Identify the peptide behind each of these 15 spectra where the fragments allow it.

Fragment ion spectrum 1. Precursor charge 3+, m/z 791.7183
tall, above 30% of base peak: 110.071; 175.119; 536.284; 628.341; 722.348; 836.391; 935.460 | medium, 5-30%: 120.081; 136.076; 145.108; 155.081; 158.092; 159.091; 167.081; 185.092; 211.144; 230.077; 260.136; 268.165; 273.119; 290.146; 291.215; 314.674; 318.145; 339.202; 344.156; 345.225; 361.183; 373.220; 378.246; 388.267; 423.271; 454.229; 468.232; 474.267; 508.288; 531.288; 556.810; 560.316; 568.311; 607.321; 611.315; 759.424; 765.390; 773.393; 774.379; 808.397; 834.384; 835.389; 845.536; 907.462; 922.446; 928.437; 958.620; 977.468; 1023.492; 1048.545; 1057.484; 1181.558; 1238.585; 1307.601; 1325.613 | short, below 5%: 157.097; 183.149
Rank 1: (+144.10)-DLYAN(+0.98)NVLSGGTTMYPGIADR
Certainty: high
Matched peaks: y1 at 175.119; y2 at 290.146; y3 at 361.183; y4 at 474.267; y5 at 531.288; y6 at 628.341; y6++ at 314.674; y8 at 922.446; y9 at 1023.492; y11 at 1181.558; y12 at 1238.585; y13 at 1325.613; b1 at 260.136; b2 at 373.220; b3 at 536.284; b4 at 607.321; b5 at 722.348; b6 at 836.391; b7 at 935.460; b8 at 1048.545; y1-NH3 at 158.092; y2-NH3 at 273.119; y3-NH3 at 344.156; y6-NH3 at 611.315; y7-H2O at 773.393; y7-NH3 at 774.379; y13-H2O at 1307.601; a2 at 345.225; a3 at 508.288; a6 at 808.397; a7 at 907.462; int. PG at 155.081; int. N(+0.98)N at 230.077; int. PGI at 268.165; int. YPG at 318.145; int. PGIA at 339.202; int. PGIAD at 454.229; Y immonium at 136.076; intact tag at 145.108

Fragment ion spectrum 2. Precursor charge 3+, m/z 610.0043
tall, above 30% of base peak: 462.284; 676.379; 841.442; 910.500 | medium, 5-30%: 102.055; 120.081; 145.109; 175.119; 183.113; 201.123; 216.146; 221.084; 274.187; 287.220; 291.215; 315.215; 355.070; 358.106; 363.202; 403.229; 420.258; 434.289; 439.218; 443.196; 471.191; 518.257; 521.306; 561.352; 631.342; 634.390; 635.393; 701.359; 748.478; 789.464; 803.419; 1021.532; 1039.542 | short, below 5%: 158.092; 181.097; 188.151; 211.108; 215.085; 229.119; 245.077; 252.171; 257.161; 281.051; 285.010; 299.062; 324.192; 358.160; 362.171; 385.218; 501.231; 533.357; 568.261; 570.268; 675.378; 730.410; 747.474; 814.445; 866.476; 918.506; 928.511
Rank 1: (+144.10)-AVFVDLEPT(-18.01)VIDEVR
Certainty: fairly high
Matched peaks: y1 at 175.119; y2 at 274.187; y3 at 403.229; y4 at 518.257; y5 at 631.342; y6 at 730.410; y8 at 910.500; y9 at 1039.542; b1 at 216.146; b2 at 315.215; b3 at 462.284; b4 at 561.352; b5 at 676.379; b6 at 789.464; b7 at 918.506; y1-NH3 at 158.092; y2-NH3 at 257.161; y3-H2O at 385.218; y4-NH3 at 501.231; y9-H2O at 1021.532; a1 at 188.151; a2 at 287.220; a3 at 434.289; a4 at 533.357; int. PT(-18.01) at 181.097; int. T(-18.01)V at 183.113; int. DL-CO at 201.123; int. DL at 229.119; int. DE at 245.077; int. DLE at 358.160; int. FVD at 362.171; E immonium at 102.055; F immonium at 120.081; intact tag at 145.109

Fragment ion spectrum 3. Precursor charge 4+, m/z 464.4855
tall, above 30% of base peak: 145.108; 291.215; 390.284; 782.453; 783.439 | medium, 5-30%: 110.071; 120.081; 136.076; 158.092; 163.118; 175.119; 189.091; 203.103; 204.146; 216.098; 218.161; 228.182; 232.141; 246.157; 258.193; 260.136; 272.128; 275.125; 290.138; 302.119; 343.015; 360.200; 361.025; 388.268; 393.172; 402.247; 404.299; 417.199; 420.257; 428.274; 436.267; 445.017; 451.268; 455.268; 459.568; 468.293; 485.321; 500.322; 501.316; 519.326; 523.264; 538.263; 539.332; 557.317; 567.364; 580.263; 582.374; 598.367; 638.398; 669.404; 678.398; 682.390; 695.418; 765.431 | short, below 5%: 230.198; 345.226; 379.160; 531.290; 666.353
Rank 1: HHAAYVNNLNATEEK(+144.10)
Certainty: medium
Matched peaks: y1 at 291.215; y2 at 420.257; b2 at 275.125; b4 at 417.199; b5 at 580.263; y2-H2O at 402.247; y3-H2O at 531.290; y8-NH3++ at 523.264; H immonium at 110.071; Y immonium at 136.076; intact tag at 145.108

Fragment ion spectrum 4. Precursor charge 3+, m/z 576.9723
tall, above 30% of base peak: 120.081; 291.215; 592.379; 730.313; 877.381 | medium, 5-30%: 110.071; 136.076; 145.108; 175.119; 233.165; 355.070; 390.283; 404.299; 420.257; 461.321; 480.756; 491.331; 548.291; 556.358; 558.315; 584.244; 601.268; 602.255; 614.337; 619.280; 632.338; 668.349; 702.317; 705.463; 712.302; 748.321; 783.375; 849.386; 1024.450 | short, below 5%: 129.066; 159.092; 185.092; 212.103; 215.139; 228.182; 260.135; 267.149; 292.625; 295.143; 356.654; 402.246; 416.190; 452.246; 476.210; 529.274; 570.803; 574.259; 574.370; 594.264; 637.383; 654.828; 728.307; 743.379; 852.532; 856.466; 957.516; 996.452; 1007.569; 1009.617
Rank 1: (+144.10)-DTNGSQ(-17.03)FFITTVK(+144.10)
Certainty: low
Not ruled out: (+144.10)-DTN(-17.03)GSQFFITTVK(+144.10) - very low
Matched peaks for the first candidate: y1 at 291.215; y2 at 390.283; y3 at 491.331; y4 at 592.379; y5 at 705.463; y6 at 852.532; b1 at 260.135; b5 at 619.280; b6 at 730.313; b7 at 877.381; b8 at 1024.450; y4-H2O at 574.370; b5-H2O at 601.268; b5-NH3 at 602.255; b6-H2O at 712.302; a6 at 702.317; a7 at 849.386; a8 at 996.452; int. IT at 215.139; int. FF-CO at 267.149; int. FF at 295.143; F immonium at 120.081; intact tag at 145.108

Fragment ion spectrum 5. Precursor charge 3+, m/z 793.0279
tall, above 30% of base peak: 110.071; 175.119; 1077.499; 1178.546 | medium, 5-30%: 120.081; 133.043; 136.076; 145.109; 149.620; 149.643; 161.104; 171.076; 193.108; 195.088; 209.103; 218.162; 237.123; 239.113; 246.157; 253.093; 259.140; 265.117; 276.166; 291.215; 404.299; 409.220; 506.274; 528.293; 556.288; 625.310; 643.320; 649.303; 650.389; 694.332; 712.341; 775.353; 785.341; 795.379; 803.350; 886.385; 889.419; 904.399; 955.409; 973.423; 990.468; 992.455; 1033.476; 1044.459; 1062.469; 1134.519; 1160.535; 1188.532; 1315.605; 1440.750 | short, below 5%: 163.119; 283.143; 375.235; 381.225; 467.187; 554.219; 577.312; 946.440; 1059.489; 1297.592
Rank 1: (+144.10)-TYFSC(+57.02)TSAHTSTGDGT(-18.01)AMVTR
Certainty: low
Not ruled out: (+144.10)-TYFSC(+57.02)TSAHTSTGD(-18.01)GTAMVTR - low
Matched peaks for the first candidate: y1 at 175.119; y2 at 276.166; y3 at 375.235; y4 at 506.274; y5 at 577.312; y9 at 889.419; y10 at 990.468; y11 at 1077.499; y12 at 1178.546; y13 at 1315.605; b1 at 246.157; b2 at 409.220; b3 at 556.288; b4 at 643.320; b5 at 803.350; b6 at 904.399; b8 at 1062.469; y2-NH3 at 259.140; y11-H2O at 1059.489; y12-H2O at 1160.535; y13-H2O at 1297.592; y13-H2O++ at 649.303; b4-H2O at 625.310; b5-H2O at 785.341; b6-H2O at 886.385; b7-H2O at 973.423; b8-H2O at 1044.459; a1 at 218.162; a2 at 381.225; a3 at 528.293; a5 at 775.353; int. AH at 209.103; int. HT at 239.113; H immonium at 110.071; F immonium at 120.081; C(cam) immonium at 133.043; Y immonium at 136.076; intact tag at 145.109

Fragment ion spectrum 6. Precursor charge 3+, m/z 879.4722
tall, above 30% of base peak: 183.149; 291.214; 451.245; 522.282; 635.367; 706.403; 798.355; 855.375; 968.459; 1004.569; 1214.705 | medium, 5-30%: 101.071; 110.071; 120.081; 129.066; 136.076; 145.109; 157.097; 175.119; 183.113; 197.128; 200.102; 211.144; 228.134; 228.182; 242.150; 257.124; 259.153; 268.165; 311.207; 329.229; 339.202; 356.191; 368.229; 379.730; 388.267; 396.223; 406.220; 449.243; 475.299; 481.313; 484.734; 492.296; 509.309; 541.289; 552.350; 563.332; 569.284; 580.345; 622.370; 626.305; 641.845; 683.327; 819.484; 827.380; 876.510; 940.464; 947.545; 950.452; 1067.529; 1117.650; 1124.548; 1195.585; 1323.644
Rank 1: (+144.10)-NFYGGN(+0.98)GIVGAQVPLGAGIALAC(+57.02)K(+144.10)
Certainty: high
Matched peaks: y1 at 291.214; y2 at 451.245; y3 at 522.282; y4 at 635.367; y5 at 706.403; y6 at 819.484; y7 at 876.510; y8 at 947.545; y9 at 1004.569; y10 at 1117.650; y11 at 1214.705; b1 at 259.153; b2 at 406.220; b3 at 569.284; b4 at 626.305; b5 at 683.327; b6 at 798.355; b7 at 855.375; b8 at 968.459; b9 at 1067.529; b10 at 1124.548; b11 at 1195.585; b12 at 1323.644; b8-H2O at 950.452; a3 at 541.289; a7 at 827.380; a8 at 940.464; int. GA at 129.066; int. VG at 157.097; int. PL-CO at 183.149; int. VP at 197.128; int. AQ at 200.102; int. PL at 211.144; int. QV at 228.134; int. LGA at 242.150; int. GAQ at 257.124; int. PLG at 268.165; int. PLGA at 339.202; int. VGAQ at 356.191; int. AQVP at 396.223; int. PLGAGI at 509.309; Q immonium at 101.071; F immonium at 120.081; Y immonium at 136.076; intact tag at 145.109

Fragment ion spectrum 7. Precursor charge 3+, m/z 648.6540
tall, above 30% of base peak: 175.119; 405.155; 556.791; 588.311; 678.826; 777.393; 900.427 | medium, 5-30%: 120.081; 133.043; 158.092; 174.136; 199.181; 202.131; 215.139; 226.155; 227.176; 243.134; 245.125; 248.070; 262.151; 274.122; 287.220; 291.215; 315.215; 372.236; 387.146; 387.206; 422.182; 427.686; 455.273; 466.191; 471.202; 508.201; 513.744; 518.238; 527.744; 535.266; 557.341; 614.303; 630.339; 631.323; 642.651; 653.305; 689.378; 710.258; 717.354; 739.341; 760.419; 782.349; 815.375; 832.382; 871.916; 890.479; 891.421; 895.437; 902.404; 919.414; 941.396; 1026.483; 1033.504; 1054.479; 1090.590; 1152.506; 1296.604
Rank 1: (+144.10)-GLGTDEDSLIEIIC(+57.02)SR with a sodium ion in place of a proton (+21.982 Da) (unlocalised)
Certainty: fairly high
Matched peaks: y1 at 175.119; y2 at 262.151; y3 at 422.182; y4 at 535.266; y6 at 777.393; y7 at 890.479; y9 at 1090.590; y10++ at 614.303; y11++ at 678.826; y14++ at 815.375; y15++ at 871.916; b1 at 202.131; b2 at 315.215; b3 at 372.236; b5 at 588.311; b6 at 717.354; b8 at 941.396; b9 at 1054.479; b11 at 1296.604; y1-NH3 at 158.092; y2-NH3 at 245.125; y3-NH3 at 405.155; y4-NH3 at 518.238; y5-H2O at 630.339; y5-NH3 at 631.323; b4-H2O at 455.273; a1 at 174.136; a2 at 287.220; a9 at 1026.483; precursor-H2O+++ at 642.651; int. LI-CO at 199.181; int. IE-CO at 215.139; int. LI at 227.176; int. IE at 243.134; int. C(+57.02)S at 248.070; int. IC(+57.02) at 274.122; int. IIC(+57.02) at 387.206; C(cam) immonium at 133.043

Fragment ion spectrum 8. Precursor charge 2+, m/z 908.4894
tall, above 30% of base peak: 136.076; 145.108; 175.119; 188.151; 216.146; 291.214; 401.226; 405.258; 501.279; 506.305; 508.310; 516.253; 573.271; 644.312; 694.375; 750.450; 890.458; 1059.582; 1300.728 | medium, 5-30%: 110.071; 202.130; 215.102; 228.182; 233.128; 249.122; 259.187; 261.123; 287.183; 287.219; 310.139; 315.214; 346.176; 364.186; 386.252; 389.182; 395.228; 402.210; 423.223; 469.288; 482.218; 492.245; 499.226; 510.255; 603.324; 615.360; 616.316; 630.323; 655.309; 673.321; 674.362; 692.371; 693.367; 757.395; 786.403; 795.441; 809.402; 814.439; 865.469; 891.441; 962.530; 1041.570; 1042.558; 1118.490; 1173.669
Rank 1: (+144.10)-AANN(+0.98)GALPPDLSYIVR
Certainty: high
Matched peaks: y1 at 175.119; y6 at 750.450; y7 at 865.469; y8 at 962.530; y9 at 1059.582; y12 at 1300.728; b1 at 216.146; b2 at 287.183; b3 at 401.226; b4 at 516.253; b5 at 573.271; b6 at 644.312; b7 at 757.395; y9-H2O at 1041.570; y9-NH3 at 1042.558; b4-NH3 at 499.226; a1 at 188.151; a2 at 259.187; a6 at 616.316; int. PPD at 310.139; int. LSY-H2O at 346.176; int. LSY at 364.186; int. LPPD at 423.223; int. PPDLS at 510.255; int. PPDLSY at 673.321; Y immonium at 136.076; intact tag at 145.108

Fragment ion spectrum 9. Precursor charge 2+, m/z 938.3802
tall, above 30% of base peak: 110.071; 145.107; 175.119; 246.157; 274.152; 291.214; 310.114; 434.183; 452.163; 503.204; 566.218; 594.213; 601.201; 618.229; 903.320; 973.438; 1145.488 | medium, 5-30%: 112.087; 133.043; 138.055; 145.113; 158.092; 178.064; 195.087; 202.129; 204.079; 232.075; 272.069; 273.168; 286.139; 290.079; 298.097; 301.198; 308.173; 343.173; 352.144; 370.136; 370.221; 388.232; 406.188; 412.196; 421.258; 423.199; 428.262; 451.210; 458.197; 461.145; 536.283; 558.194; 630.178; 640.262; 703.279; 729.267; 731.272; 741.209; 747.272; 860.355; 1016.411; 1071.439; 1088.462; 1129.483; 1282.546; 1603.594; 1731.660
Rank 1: (+144.10)-EC(+57.02)C(+57.02)HGDLLEC(+57.02)AD(-18.01)DR
Certainty: low
Not ruled out: (+144.10)-EC(+57.02)C(+57.02)HGDLLEC(+57.02)ADD(-18.01)R - low
Matched peaks for the first candidate: y1 at 175.119; y4 at 458.197; y5 at 618.229; y6 at 747.272; y7 at 860.355; y8 at 973.438; y9 at 1088.462; y10 at 1145.488; y11 at 1282.546; b1 at 274.152; b2 at 434.183; b3 at 594.213; b4 at 731.272; b6 at 903.320; b7 at 1016.411; b8 at 1129.483; y1-NH3 at 158.092; y3-NH3 at 370.136; y5-NH3 at 601.201; y6-H2O at 729.267; y9-NH3 at 1071.439; a1 at 246.157; a2 at 406.188; a3 at 566.218; a4 at 703.279; int. HG at 195.087; int. C(+57.02)A-CO at 204.079; int. C(+57.02)A at 232.075; int. EC(+57.02)-H2O at 272.069; int. GDL at 286.139; int. EC(+57.02) at 290.079; int. C(+57.02)H at 298.097; int. HGD at 310.114; int. HGDL at 423.199; H immonium at 110.071; R-NH3 immonium at 112.087; C(cam) immonium at 133.043

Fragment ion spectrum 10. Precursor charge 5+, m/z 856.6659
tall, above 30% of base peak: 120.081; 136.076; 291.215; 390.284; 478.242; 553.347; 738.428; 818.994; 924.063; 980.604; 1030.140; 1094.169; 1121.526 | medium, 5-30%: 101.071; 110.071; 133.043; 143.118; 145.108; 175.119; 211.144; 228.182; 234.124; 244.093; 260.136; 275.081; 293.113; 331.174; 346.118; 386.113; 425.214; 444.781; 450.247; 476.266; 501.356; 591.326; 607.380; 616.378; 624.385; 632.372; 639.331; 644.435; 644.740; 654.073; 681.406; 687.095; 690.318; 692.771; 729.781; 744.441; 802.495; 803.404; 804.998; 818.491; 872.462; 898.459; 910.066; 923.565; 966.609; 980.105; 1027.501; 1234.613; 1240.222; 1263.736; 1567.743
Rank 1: (+144.10)-LNK(+144.10)PFLFDTK(+144.10)PLIVQYEVNFQN(+0.98)GIEC(+57.02)GGAYVK(+144.10)
Certainty: low
Not ruled out: (+144.10)-LNK(+144.10)PFLFDTK(+144.10)PLIVQYEVNFQNGIEC(+57.02)GGAYVK(+144.10) selected as M+1 - very low; (+144.10)-LNK(+144.10)PFLFDTK(+144.10)PLIVQYEVN(+0.98)FQNGIEC(+57.02)GGAYVK(+144.10) - very low
Matched peaks for the first candidate: y1 at 291.215; y2 at 390.284; y3 at 553.347; y4 at 624.385; y5 at 681.406; y6 at 738.428; y7 at 898.459; y8 at 1027.501; b3 at 644.435; b5++ at 444.781; b8 at 1263.736; b8++ at 632.372; b10++ at 818.994; b12++ at 924.063; b12+++ at 616.378; b13++ at 980.604; b13+++ at 654.073; b14++ at 1030.140; b14+++ at 687.095; b15++ at 1094.169; b15+++ at 729.781; b17++ at 1240.222; int. PL at 211.144; int. QN(+0.98) at 244.093; int. C(+57.02)GG at 275.081; int. YE at 293.113; int. C(+57.02)GGA at 346.118; Q immonium at 101.071; F immonium at 120.081; C(cam) immonium at 133.043; Y immonium at 136.076; intact tag at 145.108

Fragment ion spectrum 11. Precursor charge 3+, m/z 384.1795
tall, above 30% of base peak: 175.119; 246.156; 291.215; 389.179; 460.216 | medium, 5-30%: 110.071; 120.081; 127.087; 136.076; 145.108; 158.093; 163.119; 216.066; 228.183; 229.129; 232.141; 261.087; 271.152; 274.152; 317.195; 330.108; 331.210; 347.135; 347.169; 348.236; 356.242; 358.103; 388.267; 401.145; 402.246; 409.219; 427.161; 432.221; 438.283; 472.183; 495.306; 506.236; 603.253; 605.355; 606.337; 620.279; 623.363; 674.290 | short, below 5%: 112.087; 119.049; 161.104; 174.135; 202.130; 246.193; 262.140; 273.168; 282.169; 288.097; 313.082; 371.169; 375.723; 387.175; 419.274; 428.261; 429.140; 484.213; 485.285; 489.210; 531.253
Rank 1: (+144.10)-EDAANN(-17.03)YAR
Certainty: medium
Matched peaks: y1 at 175.119; y2 at 246.156; y3 at 409.219; y4 at 506.236; y5 at 620.279; b1 at 274.152; b2 at 389.179; b3 at 460.216; b4 at 531.253; y1-NH3 at 158.093; y2-NH3 at 229.129; y4-NH3 at 489.210; y5-NH3 at 603.253; y6-NH3 at 674.290; b2-H2O at 371.169; a3 at 432.221; int. N(-17.03)Y at 261.087; R-NH3 immonium at 112.087; Y immonium at 136.076; intact tag at 145.108

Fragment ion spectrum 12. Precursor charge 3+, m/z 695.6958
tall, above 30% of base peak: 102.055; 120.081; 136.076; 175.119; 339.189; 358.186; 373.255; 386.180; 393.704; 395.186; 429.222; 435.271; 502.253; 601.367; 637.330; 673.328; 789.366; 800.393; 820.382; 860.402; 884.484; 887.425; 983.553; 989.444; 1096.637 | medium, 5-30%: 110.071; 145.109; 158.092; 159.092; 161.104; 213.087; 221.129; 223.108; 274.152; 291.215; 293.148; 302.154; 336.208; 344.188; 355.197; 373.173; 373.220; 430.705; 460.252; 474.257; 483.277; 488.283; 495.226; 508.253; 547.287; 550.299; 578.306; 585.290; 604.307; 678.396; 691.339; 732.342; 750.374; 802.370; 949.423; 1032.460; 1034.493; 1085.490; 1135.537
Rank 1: (+144.10)-GHYTEGAELVD(-18.01)SVLDVVR
Certainty: low
Not ruled out: (+144.10)-GHYTEGAELVDS(-18.01)VLDVVR - low
Matched peaks for the first candidate: y1 at 175.119; y3 at 373.255; y4 at 488.283; y5 at 601.367; y8 at 884.484; y9 at 983.553; y10 at 1096.637; b2 at 339.189; b3 at 502.253; b4++ at 302.154; b5 at 732.342; b6 at 789.366; b6++ at 395.186; b7 at 860.402; b7++ at 430.705; b8 at 989.444; b8++ at 495.226; y1-NH3 at 158.092; y9-H2O++ at 483.277; b4-H2O at 585.290; b4-H2O++ at 293.148; b6-H2O++ at 386.180; a3 at 474.257; E immonium at 102.055; H immonium at 110.071; Y immonium at 136.076; intact tag at 145.109

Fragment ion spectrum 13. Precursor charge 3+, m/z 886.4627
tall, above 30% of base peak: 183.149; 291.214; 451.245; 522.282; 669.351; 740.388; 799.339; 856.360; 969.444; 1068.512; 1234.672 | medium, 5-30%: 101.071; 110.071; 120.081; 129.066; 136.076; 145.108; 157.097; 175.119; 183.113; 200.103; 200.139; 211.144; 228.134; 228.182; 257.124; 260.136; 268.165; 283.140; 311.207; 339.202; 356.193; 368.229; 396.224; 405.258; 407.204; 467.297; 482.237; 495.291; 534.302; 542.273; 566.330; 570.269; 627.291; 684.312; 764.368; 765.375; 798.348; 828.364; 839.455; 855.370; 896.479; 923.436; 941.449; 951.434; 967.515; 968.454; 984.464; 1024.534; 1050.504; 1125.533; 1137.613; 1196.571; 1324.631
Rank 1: (+144.10)-N(+0.98)FYGGNGIVGAQVPLGAGVAFAC(+57.02)K(+144.10) selected as M+1
Certainty: fairly high
Matched peaks: y1 at 291.214; y2 at 451.245; y3 at 522.282; y4 at 669.351; y5 at 740.388; y6 at 839.455; y7 at 896.479; y8 at 967.515; y9 at 1024.534; y10 at 1137.613; y11 at 1234.672; b1 at 260.136; b2 at 407.204; b3 at 570.269; b4 at 627.291; b5 at 684.312; b6 at 798.348; b7 at 855.370; b8 at 968.454; b8-NH3 at 951.434; b9-NH3 at 1050.504; a3 at 542.273; int. GA at 129.066; int. VG at 157.097; int. PL-CO at 183.149; int. AQ at 200.103; int. QV-CO at 200.139; int. PL at 211.144; int. QV at 228.134; int. GAQ at 257.124; int. PLG at 268.165; int. PLGA at 339.202; int. VGAQ at 356.193; int. AQVP at 396.224; int. PLGAGV at 495.291; Q immonium at 101.071; F immonium at 120.081; Y immonium at 136.076; intact tag at 145.108

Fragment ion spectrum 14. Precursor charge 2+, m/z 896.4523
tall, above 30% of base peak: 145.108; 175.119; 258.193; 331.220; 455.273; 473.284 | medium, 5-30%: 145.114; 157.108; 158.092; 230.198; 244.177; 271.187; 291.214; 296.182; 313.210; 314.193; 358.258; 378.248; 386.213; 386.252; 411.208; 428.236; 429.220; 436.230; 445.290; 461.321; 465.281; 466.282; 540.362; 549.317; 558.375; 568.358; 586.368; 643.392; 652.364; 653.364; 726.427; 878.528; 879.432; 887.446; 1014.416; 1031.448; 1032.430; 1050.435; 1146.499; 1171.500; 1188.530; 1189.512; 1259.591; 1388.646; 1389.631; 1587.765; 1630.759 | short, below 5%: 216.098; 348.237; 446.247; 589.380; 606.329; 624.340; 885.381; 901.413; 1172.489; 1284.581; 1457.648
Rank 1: (+144.10)-LQSIGTENTEEN(+0.98)RR
Certainty: high
Matched peaks: y1 at 175.119; y2 at 331.220; y3 at 446.247; b1 at 258.193; b2 at 386.252; b3 at 473.284; b4 at 586.368; b5 at 643.392; y1-H2O at 157.108; y1-NH3 at 158.092; y2-H2O at 313.210; y2-NH3 at 314.193; y3-H2O at 428.236; y3-NH3 at 429.220; y7-H2O at 901.413; y8-NH3 at 1031.448; y10-H2O at 1188.530; y10-NH3 at 1189.512; y12-H2O at 1388.646; y12-NH3 at 1389.631; b3-H2O at 455.273; b4-H2O at 568.358; b6-H2O at 726.427; a1 at 230.198; a2 at 358.258; a3 at 445.290; a4 at 558.375; precursor-H2O++ at 887.446; int. QS at 216.098; intact tag at 145.108

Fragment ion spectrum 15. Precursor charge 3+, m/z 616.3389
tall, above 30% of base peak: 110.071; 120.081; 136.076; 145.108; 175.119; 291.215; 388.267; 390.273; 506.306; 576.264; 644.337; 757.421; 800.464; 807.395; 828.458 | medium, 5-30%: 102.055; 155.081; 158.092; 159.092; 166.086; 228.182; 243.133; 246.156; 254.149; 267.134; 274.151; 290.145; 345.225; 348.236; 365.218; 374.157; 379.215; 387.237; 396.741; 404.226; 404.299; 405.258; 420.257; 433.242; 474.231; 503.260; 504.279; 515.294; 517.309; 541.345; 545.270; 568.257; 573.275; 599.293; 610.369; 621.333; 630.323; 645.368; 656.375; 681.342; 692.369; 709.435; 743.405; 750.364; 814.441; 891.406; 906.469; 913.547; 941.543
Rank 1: no reliable match

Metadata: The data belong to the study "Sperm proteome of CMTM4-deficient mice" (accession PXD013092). The specimen is from Mus musculus. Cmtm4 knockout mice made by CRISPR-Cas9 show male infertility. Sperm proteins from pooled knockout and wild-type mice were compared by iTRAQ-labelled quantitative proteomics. The sample: material: sperm; itraq mix: Cmtm4 knockout and wild type. The peptides result from digestion with trypsin. Which instrument? Q Exactive.